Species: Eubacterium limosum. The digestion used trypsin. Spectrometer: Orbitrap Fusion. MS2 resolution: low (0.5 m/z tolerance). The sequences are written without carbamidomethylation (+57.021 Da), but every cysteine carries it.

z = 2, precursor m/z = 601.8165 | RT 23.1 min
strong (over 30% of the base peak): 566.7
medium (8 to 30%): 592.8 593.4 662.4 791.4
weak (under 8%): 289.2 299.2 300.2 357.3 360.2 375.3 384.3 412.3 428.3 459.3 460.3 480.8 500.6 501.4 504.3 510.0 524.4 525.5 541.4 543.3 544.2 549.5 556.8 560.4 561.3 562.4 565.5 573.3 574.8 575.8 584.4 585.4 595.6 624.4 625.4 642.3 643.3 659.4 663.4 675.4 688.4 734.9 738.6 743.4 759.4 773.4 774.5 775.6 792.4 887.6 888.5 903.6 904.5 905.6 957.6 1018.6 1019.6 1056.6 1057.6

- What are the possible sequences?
  ALNLETGEEVK
Probability: 99%

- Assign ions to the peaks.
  {"299.2": "b3", "412.3": "b4", "510.0": "y9++", "541.4": "b5", "561.3": "y5", "562.4": "y5 M+1", "566.7": "y10++", "592.8": "precursor-H2O++", "642.3": "b6", "643.3": "b6 M+1", "662.4": "y6", "663.4": "y6 M+1", "774.5": "y7-NH3", "775.6": "y7-NH3 M+1", "791.4": "y7", "792.4": "y7 M+1", "904.5": "y8", "905.6": "y8 M+1", "1018.6": "y9", "1019.6": "y9 M+1", "1056.6": "b10", "1057.6": "b10 M+1"}

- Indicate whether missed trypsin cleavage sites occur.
  There are none.